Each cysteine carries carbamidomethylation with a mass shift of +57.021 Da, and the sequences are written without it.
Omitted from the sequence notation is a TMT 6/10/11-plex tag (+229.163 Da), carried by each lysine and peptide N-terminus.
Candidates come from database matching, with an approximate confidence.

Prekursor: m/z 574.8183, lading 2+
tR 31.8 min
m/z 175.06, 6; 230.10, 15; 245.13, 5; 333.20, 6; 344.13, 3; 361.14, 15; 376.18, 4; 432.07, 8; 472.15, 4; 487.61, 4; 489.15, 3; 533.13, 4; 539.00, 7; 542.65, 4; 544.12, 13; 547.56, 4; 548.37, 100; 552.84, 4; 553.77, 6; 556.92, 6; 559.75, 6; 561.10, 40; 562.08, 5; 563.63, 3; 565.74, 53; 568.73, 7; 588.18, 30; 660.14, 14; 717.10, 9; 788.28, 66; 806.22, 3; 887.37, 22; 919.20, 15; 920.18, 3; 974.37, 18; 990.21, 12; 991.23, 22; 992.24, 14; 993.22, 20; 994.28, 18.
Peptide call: MAEVQVSR (strong, 90%) / MAEVSVQR (very weak, 5%)
Elemental formula: C45[13C]4H86N13[15N]O15S
Mass error: -0.2 ppm
Matched intensity: 53%
Cleavages seen: 6 of 7
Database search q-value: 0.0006
From protein: Teneurin-3 (Tenm3, Q9WTS6)
Position in protein: 2486-2493
Taxon: Mus musculus
Precursor neutral mass: 1147.622 Da
Residues whose order the peaks leave open: Q5-V6
Peak identities for the leading candidate: {"175.06": "y1", "489.15": "y4", "588.18": "y5", "717.10": "y6", "788.28": "y7", "432.07": "b2", "561.10": "b3", "660.14": "b4", "887.37": "b6", "974.37": "b7", "344.13": "y3-NH3", "472.15": "y4-NH3", "544.12": "b3-NH3", "333.20": "a1", "533.13": "a3", "361.14": "y3 or b1", "565.74": "parent-H2O²⁺", "562.08": "b3 M+1"}

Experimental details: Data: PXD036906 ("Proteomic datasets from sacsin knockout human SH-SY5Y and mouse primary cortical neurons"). The analysed material came from Mus musculus. Protease for the digest: trypsin. Fragmentation was carried out by CID. The fragment scans are low resolution (about ±0.5 m/z).